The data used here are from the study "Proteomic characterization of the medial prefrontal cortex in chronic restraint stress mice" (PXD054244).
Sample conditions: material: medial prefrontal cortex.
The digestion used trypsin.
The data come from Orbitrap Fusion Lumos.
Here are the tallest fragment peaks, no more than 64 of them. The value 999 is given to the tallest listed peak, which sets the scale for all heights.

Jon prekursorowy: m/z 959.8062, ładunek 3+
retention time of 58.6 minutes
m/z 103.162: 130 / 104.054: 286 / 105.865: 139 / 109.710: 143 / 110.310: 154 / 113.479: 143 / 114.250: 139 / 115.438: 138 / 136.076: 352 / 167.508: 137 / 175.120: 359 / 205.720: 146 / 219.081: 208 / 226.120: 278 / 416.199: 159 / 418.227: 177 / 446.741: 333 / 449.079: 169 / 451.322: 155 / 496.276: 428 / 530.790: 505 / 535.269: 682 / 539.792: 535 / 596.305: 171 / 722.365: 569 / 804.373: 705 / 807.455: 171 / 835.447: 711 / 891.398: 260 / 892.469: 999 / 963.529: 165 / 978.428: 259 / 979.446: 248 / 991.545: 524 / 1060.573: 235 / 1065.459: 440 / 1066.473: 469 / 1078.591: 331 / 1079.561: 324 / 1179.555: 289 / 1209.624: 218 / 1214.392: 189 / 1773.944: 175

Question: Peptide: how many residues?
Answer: Its length is 25 residues.

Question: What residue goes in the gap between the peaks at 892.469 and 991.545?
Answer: gap=99.076; residue=valine (V); residue mass=99.068

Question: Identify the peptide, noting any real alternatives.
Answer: [TMTpro]-SESGGLGVSMVEYVLSSSPGDSC[Carbamidomethyl]LR, probability 99%

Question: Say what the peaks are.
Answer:
- immonium M, 104.054
- immonium Y, 136.076
- y1, 175.120
- int(SM), 219.081
- y4, 535.269
- b5, 722.365
- y7, 804.373
- a6, 807.455
- b6, 835.447
- y8, 891.398
- b7, 892.469
- y9, 978.428
- b8, 991.545
- b9-H2O, 1060.573
- y10, 1065.459
- b9, 1078.591
- b10, 1209.624